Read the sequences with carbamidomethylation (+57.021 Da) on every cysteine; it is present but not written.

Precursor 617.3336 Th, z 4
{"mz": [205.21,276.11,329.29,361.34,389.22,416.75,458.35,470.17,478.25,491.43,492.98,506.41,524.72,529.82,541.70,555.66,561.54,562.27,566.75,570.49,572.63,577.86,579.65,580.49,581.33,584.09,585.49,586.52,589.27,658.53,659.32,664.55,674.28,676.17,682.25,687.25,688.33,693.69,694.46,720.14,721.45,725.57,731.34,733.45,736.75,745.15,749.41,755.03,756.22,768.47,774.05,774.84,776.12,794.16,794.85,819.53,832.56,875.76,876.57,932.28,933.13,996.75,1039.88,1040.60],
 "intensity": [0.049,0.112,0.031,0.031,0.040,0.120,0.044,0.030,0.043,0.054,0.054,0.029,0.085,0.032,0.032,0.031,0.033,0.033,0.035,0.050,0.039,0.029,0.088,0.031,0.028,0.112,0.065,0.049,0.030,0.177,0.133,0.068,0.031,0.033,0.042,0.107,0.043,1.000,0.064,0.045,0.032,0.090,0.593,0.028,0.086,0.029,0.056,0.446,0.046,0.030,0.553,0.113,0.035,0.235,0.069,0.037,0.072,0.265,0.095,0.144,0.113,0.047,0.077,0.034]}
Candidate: FGALSQLYDVSKPLDVEKEISK
Est. probability: 0.99
Other contenders: n/a
Elemental formula: C112H180N26O36; Calculated mass: 2465.3054 Da; Bonds covered: 10 of 21; Source protein: Kinetoplast-associated protein (TCDM_03472, V5BT80); Species: Trypanosoma cruzi; Observed mass: 2465.305 Da; Order taken from the database: F1-G2, S5-L7, S11-K12, P13-D15, E17-K22
Ions assigned:
205.21  b2
276.11  b3
329.29  y3-H2O
389.22  b4
416.75  y7^2
579.65  y10^2
584.09  y15^3
658.53  y17-H2O^3 or b18-H2O^3
687.25  y12^2
693.69  y18^3
731.34  y19^3
733.45  y6
736.75  y13^2
755.03  y20^3
774.05  y21^3 or b21^3
794.16  y14^2
832.56  y7
875.76  y15^2
932.28  y16^2 or b17^2

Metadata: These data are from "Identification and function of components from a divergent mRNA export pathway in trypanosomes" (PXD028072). The specimen is from Trypanosoma cruzi Dm28c. Sample conditions: strain: Dm28c; genotype: wild type. Digest: trypsin. Which instrument? LTQ Orbitrap XL ETD. Fragment masses are of low resolution, good to about 0.5 m/z.